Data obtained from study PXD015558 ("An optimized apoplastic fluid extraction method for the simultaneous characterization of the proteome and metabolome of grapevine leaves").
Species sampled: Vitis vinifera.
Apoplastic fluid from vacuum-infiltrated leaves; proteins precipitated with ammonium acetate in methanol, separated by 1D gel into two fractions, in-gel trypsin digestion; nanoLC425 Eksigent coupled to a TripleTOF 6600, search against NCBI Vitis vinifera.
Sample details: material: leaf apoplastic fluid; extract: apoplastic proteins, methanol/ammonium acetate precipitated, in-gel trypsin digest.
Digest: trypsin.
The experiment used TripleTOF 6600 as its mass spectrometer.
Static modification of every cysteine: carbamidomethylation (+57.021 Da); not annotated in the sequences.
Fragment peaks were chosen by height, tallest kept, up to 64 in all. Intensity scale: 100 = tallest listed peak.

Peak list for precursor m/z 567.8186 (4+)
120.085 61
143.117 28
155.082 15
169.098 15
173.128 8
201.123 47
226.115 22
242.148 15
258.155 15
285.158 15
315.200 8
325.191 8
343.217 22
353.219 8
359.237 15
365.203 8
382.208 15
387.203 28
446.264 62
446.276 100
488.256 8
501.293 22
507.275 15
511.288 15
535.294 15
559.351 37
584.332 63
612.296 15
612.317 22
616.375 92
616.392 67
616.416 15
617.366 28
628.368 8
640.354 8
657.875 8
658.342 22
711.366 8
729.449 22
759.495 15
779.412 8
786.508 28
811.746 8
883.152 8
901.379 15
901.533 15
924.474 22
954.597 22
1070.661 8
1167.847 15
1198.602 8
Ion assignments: 359.237 [y3 +IAR]; 446.276 [y4 +S]; 559.351 [y5 +L]; 616.375 [y6 +G]; 729.449 [y7 +L]; 786.508 [y8 +G]; 1070.661 [y11 +GLN]; 584.332 [y12^2+ +P]; 657.875 [y13^2+ +F]; 242.148 [b3 +AAV]; 511.288 [b6 +TPA]; 658.342 [b7 +F]; 1198.602 [b12]; 325.191 [b4-H2O]; 640.354 [b7-H2O]; 711.366 [b8-H2O]; 285.158 [internal GLN]; 382.208 [internal PGLN]; 387.203 [internal PAFA]; 612.317 [internal PAFAPQ]
Candidate: AAVTPAFAPQFPGLNGLGLSIAR
Est. probability: 50%
Alternative assignments: AAVTPAFAPQFPGLNGLGLSLAR (50%)
Mass alone cannot separate the I and L versions.